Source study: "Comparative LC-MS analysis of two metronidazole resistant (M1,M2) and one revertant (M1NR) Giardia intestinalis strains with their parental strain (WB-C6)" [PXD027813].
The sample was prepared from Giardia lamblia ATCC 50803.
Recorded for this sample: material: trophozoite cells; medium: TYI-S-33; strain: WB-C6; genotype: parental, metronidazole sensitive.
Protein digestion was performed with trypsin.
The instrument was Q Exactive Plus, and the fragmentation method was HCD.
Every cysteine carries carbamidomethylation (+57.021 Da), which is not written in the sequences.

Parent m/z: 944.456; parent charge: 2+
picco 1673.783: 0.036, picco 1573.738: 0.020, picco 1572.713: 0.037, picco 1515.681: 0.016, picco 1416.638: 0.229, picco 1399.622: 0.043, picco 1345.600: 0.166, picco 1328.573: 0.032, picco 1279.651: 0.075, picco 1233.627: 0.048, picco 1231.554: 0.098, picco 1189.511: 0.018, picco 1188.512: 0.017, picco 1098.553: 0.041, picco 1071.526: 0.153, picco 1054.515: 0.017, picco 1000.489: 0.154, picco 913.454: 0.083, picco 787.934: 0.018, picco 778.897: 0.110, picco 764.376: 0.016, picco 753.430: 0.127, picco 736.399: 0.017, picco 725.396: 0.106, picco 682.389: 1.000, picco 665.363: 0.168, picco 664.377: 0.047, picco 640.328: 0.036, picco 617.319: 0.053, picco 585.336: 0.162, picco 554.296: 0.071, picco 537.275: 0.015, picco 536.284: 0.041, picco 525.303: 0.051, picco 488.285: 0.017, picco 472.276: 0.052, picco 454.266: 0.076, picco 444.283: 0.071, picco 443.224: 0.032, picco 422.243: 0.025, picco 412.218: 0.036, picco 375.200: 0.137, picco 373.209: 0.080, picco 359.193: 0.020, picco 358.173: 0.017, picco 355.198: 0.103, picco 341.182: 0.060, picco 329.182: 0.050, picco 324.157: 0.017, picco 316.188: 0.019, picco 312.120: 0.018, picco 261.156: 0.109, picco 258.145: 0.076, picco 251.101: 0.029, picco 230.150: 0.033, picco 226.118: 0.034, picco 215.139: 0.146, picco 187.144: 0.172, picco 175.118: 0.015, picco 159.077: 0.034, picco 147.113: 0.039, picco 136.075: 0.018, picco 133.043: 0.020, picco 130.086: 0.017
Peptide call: TITGVANCASCAPPLNNK [99%]
PTMs: only the fixed ones; Elemental formula: C77H130N24O27S2; Theoretical neutral mass: 1886.8979 Da; Intensity explained: 80%; Backbone bonds with an ion: 16 of 17; Protein match: VSP with INR (GL50803_0014586, A0A644F893); Neutral mass: 1886.897 Da; Order not fixed by the main ion series: T1-I2
Explained peaks: 147.113 -> y1; 261.156 -> y2; 375.200 -> y3; 488.285 -> y4; 585.336 -> y5; 682.389 -> y6; 753.430 -> y7; 913.454 -> y8; 1000.489 -> y9; 1071.526 -> y10; 1231.554 -> y11; 1345.600 -> y12; 1416.638 -> y13; 1673.783 -> y16; 215.139 -> b2; 316.188 -> b3; 373.209 -> b4; 472.276 -> b5; 130.086 -> y1-NH3; 358.173 -> y3-NH3; 665.363 -> y6-NH3; 736.399 -> y7-NH3; 1328.573 -> y12-NH3; 1399.622 -> y13-NH3; 355.198 -> b4-H2O; 454.266 -> b5-H2O; 525.303 -> b6-H2O; 640.328 -> b7-NH3; 1188.512 -> b12-H2O; 187.144 -> a2; 444.283 -> a5; 159.077 -> int TG; 258.145 -> int TGV; 329.182 -> int TGVA; 422.243 -> int PPLN; 536.284 -> int PPLNN; 133.043 -> imm. C(cam); 1189.511 -> b12-H2O isotope